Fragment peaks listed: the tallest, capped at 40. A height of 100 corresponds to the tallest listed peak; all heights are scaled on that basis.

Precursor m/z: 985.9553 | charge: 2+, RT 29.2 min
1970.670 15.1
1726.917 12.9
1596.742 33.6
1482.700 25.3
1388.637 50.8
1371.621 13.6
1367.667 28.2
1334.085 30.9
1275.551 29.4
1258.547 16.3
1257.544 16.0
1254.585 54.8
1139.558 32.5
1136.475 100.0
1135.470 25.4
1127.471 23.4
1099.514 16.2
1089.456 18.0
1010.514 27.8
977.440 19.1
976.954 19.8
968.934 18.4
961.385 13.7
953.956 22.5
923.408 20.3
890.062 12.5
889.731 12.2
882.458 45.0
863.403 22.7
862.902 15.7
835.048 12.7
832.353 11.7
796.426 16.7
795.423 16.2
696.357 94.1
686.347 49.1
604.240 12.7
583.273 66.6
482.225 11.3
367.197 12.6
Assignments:
| m/z | ion |
|---|---|
| 367.197 | y3 |
| 482.225 | y4 |
| 583.273 | y5 |
| 604.240 | b5 |
| 696.357 | y6 |
| 795.423 | y7 |
| 796.426 | y7 13C |
| 832.353 | b7 |
| 862.902 | y15^2 |
| 863.403 | y15^2 13C |
| 882.458 | y8 |
| 953.956 | precursor-CH4SO^2 |
| 961.385 | b8 |
| 976.954 | precursor-H2O^2 |
| 977.440 | precursor-NH3^2 |
| 1010.514 | y9 |
| 1089.456 | b9 |
| 1139.558 | y10 |
| 1254.585 | y11 |
| 1257.544 | b11-H2O |
| 1258.547 | b11-H2O 13C |
| 1275.551 | b11 |
| 1367.667 | y12 |
| 1371.621 | b12-NH3 |
| 1388.637 | b12 |
| 1482.700 | y13 |
| 1596.742 | y14 |
Sequences that fit:
* M[Oxidation]VQNDLDEQSVITDGYK, confident, 99%
Modified residues: oxidation on M1
Formula: C82H131N21O33S
Precursor error: +1.1 ppm
Share of listed intensity explained: 68%
Bonds covered: 13 of 16
From protein: Pyruvate carboxylase (pycA, A0A0H3JRU9)
Residues: 889-905
Taxon: Staphylococcus aureus
Order not shown by the fragments: M1-V2, G15-K17

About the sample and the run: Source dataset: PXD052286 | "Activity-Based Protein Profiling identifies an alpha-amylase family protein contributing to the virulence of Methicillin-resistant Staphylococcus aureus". Species: Staphylococcus aureus. Experimental condition: strain: USA300 JE2; material: cells; medium: tryptic soy agar with 100 mM MgCl2; time: 24 h growth; extract: streptavidin enrichment of probe-labelled proteins. Digestion was done with trypsin. MS2 spectra: CID, acquired on LTQ Orbitrap.